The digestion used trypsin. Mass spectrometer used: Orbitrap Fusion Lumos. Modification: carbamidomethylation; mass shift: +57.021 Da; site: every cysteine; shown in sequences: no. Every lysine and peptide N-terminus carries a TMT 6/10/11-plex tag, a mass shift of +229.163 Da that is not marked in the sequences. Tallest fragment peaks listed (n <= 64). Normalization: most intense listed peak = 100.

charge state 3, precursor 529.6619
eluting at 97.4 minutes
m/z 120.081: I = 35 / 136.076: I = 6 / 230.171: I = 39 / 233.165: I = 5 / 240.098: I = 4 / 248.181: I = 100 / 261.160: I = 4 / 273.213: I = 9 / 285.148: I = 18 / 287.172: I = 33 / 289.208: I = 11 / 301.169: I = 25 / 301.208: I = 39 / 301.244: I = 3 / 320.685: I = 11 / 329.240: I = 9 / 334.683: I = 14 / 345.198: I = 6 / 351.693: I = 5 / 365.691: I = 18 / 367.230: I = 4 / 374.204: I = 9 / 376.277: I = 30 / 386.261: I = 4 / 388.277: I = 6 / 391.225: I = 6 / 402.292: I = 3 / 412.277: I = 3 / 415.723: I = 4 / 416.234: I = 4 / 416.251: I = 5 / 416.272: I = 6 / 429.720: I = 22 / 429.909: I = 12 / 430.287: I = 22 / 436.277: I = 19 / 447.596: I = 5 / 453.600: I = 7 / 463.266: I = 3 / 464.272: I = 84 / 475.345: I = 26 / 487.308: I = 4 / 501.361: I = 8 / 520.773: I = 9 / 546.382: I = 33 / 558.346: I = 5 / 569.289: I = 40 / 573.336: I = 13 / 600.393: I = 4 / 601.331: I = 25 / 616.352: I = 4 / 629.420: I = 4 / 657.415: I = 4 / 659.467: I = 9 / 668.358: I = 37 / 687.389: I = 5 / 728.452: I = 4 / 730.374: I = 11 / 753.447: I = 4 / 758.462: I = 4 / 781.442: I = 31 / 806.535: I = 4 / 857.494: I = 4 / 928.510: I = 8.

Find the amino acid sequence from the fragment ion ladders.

With m/z 529.6619 and charge 3+, the precursor has a neutral mass of 1585.964 Da.

y series read C-terminus first; origin at water plus a proton (19.018):
y1 376.277: +357.259 = K(+229.16)
y2 475.345: +99.068 = V
y3 546.382: +71.037 = A
y4 659.467: +113.085 = L/I
y5 806.535: +147.068 = F
Spacing between the final y ion and MH+: 780.44 = residues not identified by this step

b series | from N-terminus | start H+ (1.007):
b1 367.230: +366.223 = H with the terminal +229.16
b3 569.289: +202.059 = a gap that may be A + M, or D + S (this step gives no order)
b4 668.358: +99.069 = V
b5 781.442: +113.084 = L/I
b6 928.510: +147.068 = F

Putting the steps together: H<202.059>VLFLAVK. This is not a full sequence. Any L could be I.

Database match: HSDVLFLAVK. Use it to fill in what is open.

SD weighs 202.059, for the gap of 202.059.
The whole peptide comes to 1585.960 Da, against 1585.964 measured.

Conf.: very high, 99%
Ions assigned: 120.081 [imm. F]; 230.171 [cleaved tag]; 285.148 [b3(2+)]; 334.683 [b4(2+)]; 367.230 [b1]; 376.277 [y1]; 391.225 [b5(2+)]; 475.345 [y2]; 546.382 [y3]; 569.289 [b3]; 659.467 [y4]; 668.358 [b4]; 753.447 [a5]; 781.442 [b5]; 806.535 [y5]; 928.510 [b6]